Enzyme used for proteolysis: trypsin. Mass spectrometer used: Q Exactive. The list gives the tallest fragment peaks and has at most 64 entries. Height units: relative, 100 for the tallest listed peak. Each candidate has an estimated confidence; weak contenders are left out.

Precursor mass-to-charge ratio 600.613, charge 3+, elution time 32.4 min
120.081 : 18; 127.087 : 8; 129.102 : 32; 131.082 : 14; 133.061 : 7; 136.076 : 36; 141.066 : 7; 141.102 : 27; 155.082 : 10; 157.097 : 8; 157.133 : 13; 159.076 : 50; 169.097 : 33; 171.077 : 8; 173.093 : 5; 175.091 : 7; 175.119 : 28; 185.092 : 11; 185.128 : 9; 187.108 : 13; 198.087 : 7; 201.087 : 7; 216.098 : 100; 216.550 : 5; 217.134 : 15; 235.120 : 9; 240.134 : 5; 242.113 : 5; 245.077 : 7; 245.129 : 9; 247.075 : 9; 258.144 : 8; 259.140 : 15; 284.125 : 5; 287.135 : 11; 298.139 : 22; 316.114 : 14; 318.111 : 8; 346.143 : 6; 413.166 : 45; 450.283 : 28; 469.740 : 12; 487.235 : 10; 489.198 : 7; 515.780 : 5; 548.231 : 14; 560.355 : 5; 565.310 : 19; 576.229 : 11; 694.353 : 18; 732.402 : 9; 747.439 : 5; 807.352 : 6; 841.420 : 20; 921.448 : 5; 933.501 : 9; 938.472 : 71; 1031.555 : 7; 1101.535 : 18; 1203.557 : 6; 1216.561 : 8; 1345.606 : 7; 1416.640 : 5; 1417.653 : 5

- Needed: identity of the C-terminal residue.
  Arginine (R).

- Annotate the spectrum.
  y1 +R 175.119, y3 +FK 450.283, y4 +D 565.310, y5 +E 694.353, y6 +F 841.420, y7 +P 938.472, y7^2 469.740, y8 +Y 1101.535, y9 +D 1216.561, y10 +E 1345.606, y11 +A 1416.640, b2 +TG 159.076, b3 +G 216.098, b4 +A 287.135, y3-17^2 217.134, y7-17 921.448, b2-18 141.066, b3-18 198.087, a2 131.082, a4 259.140, int(AP-28) 141.102, int(AP) 169.097, int(AE-28) 173.093, int(AE) 201.087, int(APA) 240.134, int(ED) 245.077, int(PF) 245.129, int(PAE) 298.139, int(AED) 316.114, int(PAED) 413.166, int(PFED) 489.198, int(PAEDY) 576.229, F immonium 120.081, Y immonium 136.076, y11 iso1 1417.653

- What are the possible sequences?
  1) TGGAPAEDYPFEDFKR (confident)

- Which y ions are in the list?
  y1, y3, y4, y5, y6, y7, y8, y9, y10 and y11.

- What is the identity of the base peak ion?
  m/z 216.098 is b3: the first 3 residues (TGG), charge 1+.

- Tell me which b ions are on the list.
  b2, b3 and b4.

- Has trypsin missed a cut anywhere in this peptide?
  1 left uncut: after K15.